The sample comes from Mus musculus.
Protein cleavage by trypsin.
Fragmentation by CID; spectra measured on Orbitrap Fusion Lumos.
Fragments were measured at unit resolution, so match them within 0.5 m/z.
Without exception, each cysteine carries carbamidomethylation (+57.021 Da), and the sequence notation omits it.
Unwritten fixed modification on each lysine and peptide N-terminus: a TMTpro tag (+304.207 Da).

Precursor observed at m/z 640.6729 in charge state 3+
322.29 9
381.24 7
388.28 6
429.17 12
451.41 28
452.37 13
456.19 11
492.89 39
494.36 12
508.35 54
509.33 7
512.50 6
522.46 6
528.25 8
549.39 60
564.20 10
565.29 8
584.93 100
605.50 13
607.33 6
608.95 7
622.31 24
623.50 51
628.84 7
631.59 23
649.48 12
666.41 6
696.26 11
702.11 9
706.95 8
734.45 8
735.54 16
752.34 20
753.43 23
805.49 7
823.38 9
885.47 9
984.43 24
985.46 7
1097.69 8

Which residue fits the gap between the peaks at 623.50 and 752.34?
gap=128.84; residue=glutamate (E); residue mass=129.04

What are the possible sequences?
CSEGFVLAEDGK
Probability correct: 0.99
Other candidates: none

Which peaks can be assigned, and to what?
451.41 (y1); 492.89 (b6 2+); 508.35 (y2); 549.39 (b7 2+); 584.93 (b8 2+); 605.50 (y3-H2O); 623.50 (y3); 649.48 (b9 2+); 706.95 (b10 2+); 734.45 (y4-H2O); 735.54 (b11 2+); 752.34 (y4); 805.49 (y5-H2O); 823.38 (y5); 885.47 (b5); 984.43 (b6); 985.46 (b6 iso1); 1097.69 (b7)

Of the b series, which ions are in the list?
b5, b6, b7, b8, b9, b10 and b11.

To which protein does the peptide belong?
Matrilin-2 (Matn2, O08746), residues 633 to 644.

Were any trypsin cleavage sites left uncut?
No missed cleavages.

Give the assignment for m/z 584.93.
Peak m/z 584.93 -> b8 2+: the first 8 residues (CSEGFVLA), charge 2+.